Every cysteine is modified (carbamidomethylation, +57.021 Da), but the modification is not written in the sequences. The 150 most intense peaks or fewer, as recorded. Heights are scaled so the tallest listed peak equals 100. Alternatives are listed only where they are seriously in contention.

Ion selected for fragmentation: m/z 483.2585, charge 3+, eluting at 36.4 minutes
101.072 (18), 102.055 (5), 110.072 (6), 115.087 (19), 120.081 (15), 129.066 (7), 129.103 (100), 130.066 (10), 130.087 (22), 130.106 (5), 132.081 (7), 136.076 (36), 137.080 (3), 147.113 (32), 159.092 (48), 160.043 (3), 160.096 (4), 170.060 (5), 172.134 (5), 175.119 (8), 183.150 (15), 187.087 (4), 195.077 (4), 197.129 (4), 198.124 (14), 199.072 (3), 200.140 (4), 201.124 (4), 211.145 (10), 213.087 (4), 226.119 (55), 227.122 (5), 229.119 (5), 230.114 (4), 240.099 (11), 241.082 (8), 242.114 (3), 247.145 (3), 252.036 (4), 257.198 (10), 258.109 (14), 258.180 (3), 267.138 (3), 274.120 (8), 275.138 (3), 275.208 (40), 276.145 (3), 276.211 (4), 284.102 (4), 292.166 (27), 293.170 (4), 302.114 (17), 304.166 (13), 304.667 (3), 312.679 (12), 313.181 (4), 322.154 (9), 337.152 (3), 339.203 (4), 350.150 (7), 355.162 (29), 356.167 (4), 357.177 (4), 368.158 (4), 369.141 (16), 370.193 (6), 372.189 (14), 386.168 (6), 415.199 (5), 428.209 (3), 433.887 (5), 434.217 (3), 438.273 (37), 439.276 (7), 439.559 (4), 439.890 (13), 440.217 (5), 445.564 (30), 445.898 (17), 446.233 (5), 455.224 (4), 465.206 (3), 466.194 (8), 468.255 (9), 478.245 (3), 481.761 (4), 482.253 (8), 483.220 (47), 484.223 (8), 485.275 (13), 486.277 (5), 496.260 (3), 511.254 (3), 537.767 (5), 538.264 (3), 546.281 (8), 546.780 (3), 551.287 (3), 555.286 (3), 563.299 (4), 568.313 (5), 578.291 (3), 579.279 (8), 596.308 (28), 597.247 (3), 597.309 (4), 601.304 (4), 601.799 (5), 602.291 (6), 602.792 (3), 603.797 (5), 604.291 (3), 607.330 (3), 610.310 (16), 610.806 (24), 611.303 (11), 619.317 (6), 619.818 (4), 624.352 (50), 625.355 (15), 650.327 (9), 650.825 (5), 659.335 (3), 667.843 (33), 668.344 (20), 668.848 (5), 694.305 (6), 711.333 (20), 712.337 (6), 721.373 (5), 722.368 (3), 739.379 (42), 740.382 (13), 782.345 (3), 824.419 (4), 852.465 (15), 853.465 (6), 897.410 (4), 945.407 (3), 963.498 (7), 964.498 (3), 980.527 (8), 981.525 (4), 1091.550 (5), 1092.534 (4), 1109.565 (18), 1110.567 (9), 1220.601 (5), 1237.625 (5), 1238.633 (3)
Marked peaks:
- y(1) +K, 147.113
- y(2) +K, 275.208
- y(3) +Y, 438.273
- y(4) +W, 624.352
- y(4)++, 312.679
- y(5) +D, 739.379
- y(5)++, 370.193
- y(6) +L, 852.465
- y(7) +Q, 980.527
- y(8) +E, 1109.565
- y(8)++, 555.286
- y(9) +Q, 1237.625
- y(9)++, 619.317
- y(10)++ +P, 667.843
- y(10)+++, 445.564
- b(2) +LP, 211.145
- b(3) +Q, 339.203
- b(5) +EQ, 596.308
- b(7) +LD, 824.419
- y(1)-H2O, 129.103
- y(1)-NH3, 130.087
- y(2)-H2O, 257.198
- y(2)-NH3, 258.180
- y(4)-NH3, 607.330
- y(4)-NH3++, 304.166
- y(5)-H2O, 721.373
- y(7)-NH3, 963.498
- y(8)-H2O, 1091.550
- y(8)-NH3, 1092.534
- y(8)-H2O++, 546.281
- y(9)-NH3, 1220.601
- y(9)-H2O++, 610.310
- y(9)-NH3++, 610.806
- y(10)-NH3++, 659.335
- b(5)-H2O, 578.291
- b(5)-NH3, 579.279
- a(2), 183.150
- a(5), 568.313
- PQ-CO internal, 198.124
- LD-CO internal, 201.124
- PQ internal, 226.119
- LD internal, 229.119
- QE-CO internal, 230.114
- QE-H2O internal, 240.099
- QE internal, 258.109
- DW-CO internal, 274.120
- YK internal, 292.166
- DW internal, 302.114
- WY-CO internal, 322.154
- PQE-H2O internal, 337.152
- WY internal, 350.150
- PQE internal, 355.162
- QLD internal, 357.177
- QEQ-H2O internal, 368.158
- QEQ internal, 386.168
- LDW internal, 415.199
- WYK internal, 478.245
- PQEQ internal, 483.220
- PQEQLD internal, 711.333
- immonium Q, 101.072
- immonium E, 102.055
- immonium Y, 136.076
- immonium W, 159.092
- y(1)-H2O isotope, 130.106
- immonium Y isotope, 137.080
- immonium W isotope, 160.096
- PQ internal isotope, 227.122
- y(2) isotope, 276.211
- YK internal isotope, 293.170
- y(4)-NH3++ isotope, 304.667
- y(4)++ isotope, 313.181
- PQE internal isotope, 356.167
- y(3) isotope, 439.276
- y(10)+++ isotope, 445.898
- y(10)+++ 2nd isotope, 446.233
- PQEQ internal isotope, 484.223
- y(8)-H2O++ isotope, 546.780
- b(5) isotope, 597.309
- y(9)-NH3++ isotope, 611.303
- y(9)++ isotope, 619.818
- y(4) isotope, 625.355
- y(10)++ isotope, 668.344
- y(10)++ 2nd isotope, 668.848
- PQEQLD internal isotope, 712.337
- y(5) isotope, 740.382
- y(6) isotope, 853.465
- y(7)-NH3 isotope, 964.498
- y(7) isotope, 981.525
- y(8) isotope, 1110.567
- y(9) isotope, 1238.633
Top candidate: LPQEQLDWYKK (almost certain)
Modifications: none
Error: +2.0 ppm
Species: Gibberella zeae
Observed mass: 1446.754 Da
Order not shown by the fragments: none

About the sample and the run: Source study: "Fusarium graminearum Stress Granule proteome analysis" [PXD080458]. The biological source of the sample is Fusarium graminearum. The peptides come from proteins digested with trypsin. Note that the instrument was Q Exactive.